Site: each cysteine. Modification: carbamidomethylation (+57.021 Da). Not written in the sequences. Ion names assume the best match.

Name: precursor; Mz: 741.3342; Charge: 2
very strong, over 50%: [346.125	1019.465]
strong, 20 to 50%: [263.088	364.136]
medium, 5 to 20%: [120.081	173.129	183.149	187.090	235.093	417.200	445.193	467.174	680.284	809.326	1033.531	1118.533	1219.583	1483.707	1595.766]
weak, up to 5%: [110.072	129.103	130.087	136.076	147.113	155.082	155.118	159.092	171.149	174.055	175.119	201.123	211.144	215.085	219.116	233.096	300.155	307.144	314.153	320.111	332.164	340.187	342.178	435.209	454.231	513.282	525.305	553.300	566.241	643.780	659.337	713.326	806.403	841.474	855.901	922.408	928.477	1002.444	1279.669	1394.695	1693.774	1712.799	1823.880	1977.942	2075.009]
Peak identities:
* 129.10 = y_1-H2O
* 130.09 = y_1-NH3
* 147.11 = y_1
* 173.13 = internal TV-CO
* 183.15 = internal PL-CO
* 201.12 = internal TV
* 211.14 = internal PL
* 215.09 = internal MT-H2O
* 233.10 = internal MT
* 235.09 = a_2
* 263.09 = b_2
* 307.14 = y_2
* 314.15 = internal MTV-H2O
* 332.16 = internal MTV
* 340.19 = internal PLE
* 346.13 = b_3-H2O
* 364.14 = b_3
* 445.19 = b_4-H2O
* 454.23 = internal PLEN
* 467.17 = y_3
* 553.30 = internal PLENV
* 566.24 = y_4
* 680.28 = y_5
* 713.33 = internal PLENVC
* 809.33 = y_6
* 922.41 = y_7
* 1002.44 = y_8-NH3
* 1019.47 = y_8
* 1118.53 = y_9
* 1219.58 = y_10
First choice: MMTVPLENVCCK
Confidence: toss-up
Other possibilities: MMTVPIENVCCK (toss-up)

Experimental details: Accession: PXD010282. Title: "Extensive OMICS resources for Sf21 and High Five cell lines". The study's record names Spodoptera frugiperda and Trichoplusia ni. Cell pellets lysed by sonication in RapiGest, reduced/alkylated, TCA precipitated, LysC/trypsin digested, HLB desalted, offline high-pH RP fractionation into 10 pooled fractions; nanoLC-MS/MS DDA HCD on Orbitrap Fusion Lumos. Conditions of this sample: strain: Sf21; material: cells; extract: tryptic peptides, high pH reversed-phase prefractionated; method: MaxQuant Andromeda peak list, HCD FTMS. Digested with trypsin. Where isotope peaks gave a fragment's charge, it was converted to its singly charged m/z.